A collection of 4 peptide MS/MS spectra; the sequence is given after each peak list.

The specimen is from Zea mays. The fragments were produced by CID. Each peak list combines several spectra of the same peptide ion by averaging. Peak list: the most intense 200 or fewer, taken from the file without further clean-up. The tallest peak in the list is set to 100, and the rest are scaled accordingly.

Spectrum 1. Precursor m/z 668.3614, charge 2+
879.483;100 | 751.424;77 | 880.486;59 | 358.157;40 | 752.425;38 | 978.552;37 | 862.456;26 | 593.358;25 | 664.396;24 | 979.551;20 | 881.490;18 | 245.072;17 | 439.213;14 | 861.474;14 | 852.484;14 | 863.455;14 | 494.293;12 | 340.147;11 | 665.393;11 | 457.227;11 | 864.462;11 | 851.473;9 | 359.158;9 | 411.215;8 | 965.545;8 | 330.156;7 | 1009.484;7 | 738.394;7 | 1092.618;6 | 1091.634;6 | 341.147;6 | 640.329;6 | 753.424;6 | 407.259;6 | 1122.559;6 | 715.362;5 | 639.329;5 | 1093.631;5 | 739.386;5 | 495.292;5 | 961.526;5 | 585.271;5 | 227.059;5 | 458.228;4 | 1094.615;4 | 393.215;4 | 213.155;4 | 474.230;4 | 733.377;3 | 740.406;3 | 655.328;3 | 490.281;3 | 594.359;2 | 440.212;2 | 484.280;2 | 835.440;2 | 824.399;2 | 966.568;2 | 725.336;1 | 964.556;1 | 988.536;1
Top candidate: EDLVQSAVSFLK
Estimated confidence: 0.99
Modifications: none
Matched peaks:
m/z 407.259: y3
m/z 494.293: y4
m/z 593.358: y5
m/z 664.396: y6
m/z 751.424: y7
m/z 879.483: y8
m/z 978.552: y9
m/z 1091.634: y10
m/z 245.072: b2
m/z 358.157: b3
m/z 457.227: b4
m/z 861.474: y8-H2O
m/z 862.456: y8-NH3
m/z 961.526: y9-NH3
m/z 227.059: b2-H2O
m/z 340.147: b3-H2O
m/z 439.213: b4-H2O
m/z 725.336: b7-H2O
m/z 824.399: b8-H2O
m/z 213.155: int(LV)
m/z 359.158: b3 iso1
m/z 440.212: b4-H2O iso1
m/z 458.228: b4 iso1
m/z 495.292: y4 iso1
m/z 594.359: y5 iso1
m/z 665.393: y6 iso1
m/z 752.425: y7 iso1
m/z 753.424: y7 iso2
m/z 863.455: y8-NH3 iso1
m/z 864.462: y8-NH3 iso2
m/z 880.486: y8 iso1
m/z 881.490: y8 iso2
m/z 979.551: y9 iso1

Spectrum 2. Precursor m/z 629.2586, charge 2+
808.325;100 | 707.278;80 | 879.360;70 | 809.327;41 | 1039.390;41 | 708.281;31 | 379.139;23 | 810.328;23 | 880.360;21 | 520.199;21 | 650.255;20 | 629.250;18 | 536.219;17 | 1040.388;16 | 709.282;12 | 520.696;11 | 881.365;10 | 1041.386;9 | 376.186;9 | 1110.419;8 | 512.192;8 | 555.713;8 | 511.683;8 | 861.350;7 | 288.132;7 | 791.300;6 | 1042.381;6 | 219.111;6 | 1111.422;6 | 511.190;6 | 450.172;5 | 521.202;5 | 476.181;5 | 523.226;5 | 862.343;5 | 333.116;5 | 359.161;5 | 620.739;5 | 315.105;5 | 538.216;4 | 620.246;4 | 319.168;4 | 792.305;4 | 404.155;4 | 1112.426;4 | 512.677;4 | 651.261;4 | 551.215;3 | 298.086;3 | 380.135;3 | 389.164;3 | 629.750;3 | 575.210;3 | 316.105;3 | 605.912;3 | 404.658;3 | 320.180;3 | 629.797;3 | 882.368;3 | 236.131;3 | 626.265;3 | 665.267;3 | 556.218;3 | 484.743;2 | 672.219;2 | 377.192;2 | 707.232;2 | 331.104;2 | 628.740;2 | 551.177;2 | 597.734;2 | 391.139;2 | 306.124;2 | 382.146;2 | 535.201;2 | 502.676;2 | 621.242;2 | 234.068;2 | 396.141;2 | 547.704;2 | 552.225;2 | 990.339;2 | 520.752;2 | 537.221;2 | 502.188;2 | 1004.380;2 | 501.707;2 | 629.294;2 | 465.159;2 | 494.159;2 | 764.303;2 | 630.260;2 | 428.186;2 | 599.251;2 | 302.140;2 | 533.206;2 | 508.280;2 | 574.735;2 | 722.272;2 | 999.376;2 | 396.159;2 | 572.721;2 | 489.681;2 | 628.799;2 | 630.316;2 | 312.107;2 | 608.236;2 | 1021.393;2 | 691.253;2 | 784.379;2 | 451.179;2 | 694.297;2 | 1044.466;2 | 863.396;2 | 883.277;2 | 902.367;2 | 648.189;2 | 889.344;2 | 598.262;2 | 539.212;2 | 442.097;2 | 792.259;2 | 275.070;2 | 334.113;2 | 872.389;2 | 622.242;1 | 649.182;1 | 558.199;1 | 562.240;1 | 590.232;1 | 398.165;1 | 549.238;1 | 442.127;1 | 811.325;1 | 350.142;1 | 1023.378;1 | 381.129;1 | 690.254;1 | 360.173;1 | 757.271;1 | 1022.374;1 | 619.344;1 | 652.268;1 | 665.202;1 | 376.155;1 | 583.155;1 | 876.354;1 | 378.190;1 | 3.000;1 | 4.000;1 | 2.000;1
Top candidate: FAC(+57.02)ATGNC(+57.02)GSGR
Estimated confidence: 0.99
Modifications: carbamidomethylation on C3 and carbamidomethylation on C8
Matched peaks:
m/z 319.168: y3
m/z 376.186: y4
m/z 536.219: y5
m/z 650.255: y6
m/z 707.278: y7
m/z 808.325: y8
m/z 879.360: y9
m/z 1039.390: y10
m/z 520.199: y10^2
m/z 1110.419: y11
m/z 555.713: y11^2
m/z 219.111: b2
m/z 379.139: b3
m/z 450.172: b4
m/z 551.215: b5
m/z 608.236: b6
m/z 722.272: b7
m/z 302.140: y3-NH3
m/z 359.161: y4-NH3
m/z 690.254: y7-NH3
m/z 791.300: y8-NH3
m/z 396.159: y8-NH3^2
m/z 861.350: y9-H2O
m/z 1021.393: y10-H2O
m/z 1022.374: y10-NH3
m/z 511.190: y10-H2O^2
m/z 511.683: y10-NH3^2
m/z 533.206: b5-H2O
m/z 590.232: b6-H2O
m/z 523.226: a5
m/z 620.246: precursor-H2O^2
m/z 620.739: precursor-NH3^2
m/z 629.250: precursor^2
m/z 315.105: int(C(+57.02)AT-H2O)
m/z 333.116: int(C(+57.02)AT)
m/z 404.155: int(AC(+57.02)AT)
m/z 334.113: int(C(+57.02)AT) iso1
m/z 377.192: y4 iso1
m/z 378.190: y4 iso2
m/z 380.135: b3 iso1
m/z 451.179: b4 iso1
m/z 512.192: y10-NH3^2 iso1
m/z 520.696: y10^2 iso1
m/z 521.202: y10^2 iso2
m/z 537.221: y5 iso1
m/z 552.225: b5 iso1
m/z 556.218: y11^2 iso1
m/z 621.242: precursor-NH3^2 iso1
m/z 629.750: precursor^2 iso1
m/z 630.260: precursor^2 iso2
m/z 651.261: y6 iso1
m/z 652.268: y6 iso2
m/z 708.281: y7 iso1
m/z 709.282: y7 iso2
m/z 792.305: y8-NH3 iso1
m/z 809.327: y8 iso1
m/z 810.328: y8 iso2
m/z 811.325: y8 iso3
m/z 862.343: y9-H2O iso1
m/z 880.360: y9 iso1
m/z 881.365: y9 iso2
m/z 882.368: y9 iso3
m/z 1023.378: y10-NH3 iso1
m/z 1040.388: y10 iso1
m/z 1041.386: y10 iso2
m/z 1042.381: y10 iso3
m/z 1111.422: y11 iso1
m/z 1112.426: y11 iso2

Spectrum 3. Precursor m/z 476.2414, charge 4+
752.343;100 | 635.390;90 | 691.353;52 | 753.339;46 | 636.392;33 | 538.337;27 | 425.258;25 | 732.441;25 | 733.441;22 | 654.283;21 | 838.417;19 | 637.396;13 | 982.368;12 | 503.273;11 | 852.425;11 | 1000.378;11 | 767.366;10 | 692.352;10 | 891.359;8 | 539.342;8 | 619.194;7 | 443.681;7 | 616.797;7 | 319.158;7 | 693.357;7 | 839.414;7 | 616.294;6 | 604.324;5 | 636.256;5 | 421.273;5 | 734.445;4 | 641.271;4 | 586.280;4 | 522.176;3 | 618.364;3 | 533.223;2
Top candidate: GLSYLHHDC(+57.02)SPPILHR
Estimated confidence: 0.90
Modifications: carbamidomethylation on C9
Matched peaks:
m/z 425.258: y3
m/z 538.337: y4
m/z 635.390: y5
m/z 732.441: y6
m/z 616.294: y10^2
m/z 618.364: y5-NH3
m/z 533.223: b9-H2O^2
m/z 421.273: int(PPIL)
m/z 539.342: y4 iso1
m/z 616.797: y10^2 iso1
m/z 636.392: y5 iso1
m/z 637.396: y5 iso2
m/z 733.441: y6 iso1
m/z 734.445: y6 iso2

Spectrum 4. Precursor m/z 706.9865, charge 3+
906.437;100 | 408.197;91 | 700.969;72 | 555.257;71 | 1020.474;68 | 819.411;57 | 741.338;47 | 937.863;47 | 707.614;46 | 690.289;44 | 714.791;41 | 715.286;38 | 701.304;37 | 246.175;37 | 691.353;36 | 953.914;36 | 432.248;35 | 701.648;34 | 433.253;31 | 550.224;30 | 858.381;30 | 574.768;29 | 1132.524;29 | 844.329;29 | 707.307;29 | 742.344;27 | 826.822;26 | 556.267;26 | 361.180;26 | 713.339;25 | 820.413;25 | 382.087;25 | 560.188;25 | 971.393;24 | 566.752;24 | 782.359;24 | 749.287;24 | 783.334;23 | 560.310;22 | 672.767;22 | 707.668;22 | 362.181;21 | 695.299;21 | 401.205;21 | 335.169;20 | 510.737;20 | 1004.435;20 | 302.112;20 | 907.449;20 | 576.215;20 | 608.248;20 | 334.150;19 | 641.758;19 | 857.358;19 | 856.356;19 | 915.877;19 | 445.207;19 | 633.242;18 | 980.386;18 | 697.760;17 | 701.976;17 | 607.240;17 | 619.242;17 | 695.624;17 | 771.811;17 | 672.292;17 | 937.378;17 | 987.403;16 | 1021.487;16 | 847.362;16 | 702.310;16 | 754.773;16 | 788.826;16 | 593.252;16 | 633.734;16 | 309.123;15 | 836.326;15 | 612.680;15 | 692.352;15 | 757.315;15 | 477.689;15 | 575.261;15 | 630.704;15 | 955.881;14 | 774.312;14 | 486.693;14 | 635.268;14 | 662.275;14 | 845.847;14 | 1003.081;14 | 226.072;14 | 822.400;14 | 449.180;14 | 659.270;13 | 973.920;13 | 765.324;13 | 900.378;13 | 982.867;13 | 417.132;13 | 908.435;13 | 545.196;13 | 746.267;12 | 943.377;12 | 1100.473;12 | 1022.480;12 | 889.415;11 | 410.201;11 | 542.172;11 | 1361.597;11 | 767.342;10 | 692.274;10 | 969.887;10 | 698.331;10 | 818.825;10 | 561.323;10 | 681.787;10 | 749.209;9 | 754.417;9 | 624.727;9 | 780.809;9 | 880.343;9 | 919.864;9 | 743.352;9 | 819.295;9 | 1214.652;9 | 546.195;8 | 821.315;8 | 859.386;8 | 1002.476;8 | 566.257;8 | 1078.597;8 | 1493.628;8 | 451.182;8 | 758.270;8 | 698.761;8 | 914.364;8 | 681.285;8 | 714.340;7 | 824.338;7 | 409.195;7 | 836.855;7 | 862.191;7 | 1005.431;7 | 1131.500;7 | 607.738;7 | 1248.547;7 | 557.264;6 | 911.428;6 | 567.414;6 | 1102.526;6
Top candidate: GHNVFWDDQNSQMQWVK
Estimated confidence: 0.99
Modifications: none
Matched peaks:
m/z 246.175: y2
m/z 432.248: y3
m/z 560.310: y4
m/z 691.353: y5
m/z 819.411: y6
m/z 410.201: y6^2
m/z 906.437: y7
m/z 1020.474: y8
m/z 510.737: y8^2
m/z 574.768: y9^2
m/z 309.123: b3
m/z 408.197: b4
m/z 555.257: b5
m/z 741.338: b6
m/z 856.356: b7
m/z 971.393: b8
m/z 550.224: b9^2
m/z 607.240: b10^2
m/z 714.791: b12^2
m/z 844.329: b14^2
m/z 937.378: b15^2
m/z 889.415: y7-NH3
m/z 445.207: y7-NH3^2
m/z 1002.476: y8-H2O
m/z 1131.500: y9-NH3
m/z 566.257: y9-NH3^2
m/z 1361.597: y11-NH3
m/z 681.285: y11-NH3^2
m/z 774.312: y12-NH3^2
m/z 847.362: y13-H2O^2
m/z 953.914: y15-H2O^2
m/z 477.689: b8-NH3^2
m/z 641.758: b11-H2O^2
m/z 771.811: b13-NH3^2
m/z 713.339: a6
m/z 943.377: a8
m/z 700.969: precursor-H2O^3
m/z 302.112: int(WD)
m/z 334.150: int(FW)
m/z 361.180: int(NVF)
m/z 417.132: int(WDD)
m/z 449.180: int(FWD)
m/z 545.196: int(WDDQ)
m/z 409.195: b4 iso1
m/z 546.195: int(WDDQ) iso1
m/z 556.267: b5 iso1
m/z 557.264: b5 iso2
m/z 575.261: y9^2 iso1
m/z 607.738: b10^2 iso1
m/z 681.787: y11-NH3^2 iso1
m/z 692.352: y5 iso1
m/z 701.304: precursor-H2O^3 iso1
m/z 701.648: precursor-H2O^3 iso2
m/z 701.976: precursor-H2O^3 iso3
m/z 714.340: a6 iso1
m/z 715.286: b12^2 iso1
m/z 742.344: b6 iso1
m/z 743.352: b6 iso2
m/z 820.413: y6 iso1
m/z 857.358: b7 iso1
m/z 907.449: y7 iso1
m/z 1021.487: y8 iso1
m/z 1022.480: y8 iso2